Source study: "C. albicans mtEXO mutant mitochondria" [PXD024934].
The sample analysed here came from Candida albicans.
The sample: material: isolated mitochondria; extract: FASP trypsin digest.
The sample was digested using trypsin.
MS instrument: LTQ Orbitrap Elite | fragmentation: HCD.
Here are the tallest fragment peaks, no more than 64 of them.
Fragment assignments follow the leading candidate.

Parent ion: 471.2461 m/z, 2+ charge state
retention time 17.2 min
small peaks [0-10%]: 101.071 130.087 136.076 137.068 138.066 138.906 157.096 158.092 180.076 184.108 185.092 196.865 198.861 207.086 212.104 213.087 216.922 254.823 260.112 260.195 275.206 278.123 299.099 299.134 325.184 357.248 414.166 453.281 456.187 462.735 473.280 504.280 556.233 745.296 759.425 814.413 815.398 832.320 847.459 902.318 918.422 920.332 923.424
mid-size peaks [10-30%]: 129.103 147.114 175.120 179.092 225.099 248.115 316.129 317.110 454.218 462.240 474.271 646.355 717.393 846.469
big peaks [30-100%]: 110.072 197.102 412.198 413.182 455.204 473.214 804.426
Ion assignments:
175.12  y(1) +R
646.36  y(6)
717.39  y(7) +A
804.43  y(8) +S
225.10  b(2) +HS
158.09  y(1)-17
207.09  b(2)-18
278.12  b(3)-18
197.10  a(2)
462.24  precursor-18^2
462.74  precursor-17^2
110.07  imm H
Rank 1: HSAPTSSVR, probability 99%
Mods: none
Theoretical neutral mass: 940.4726 Da
Precursor mass error: +5.3 ppm
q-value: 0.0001
Order not fixed by the main ion series: P4-V8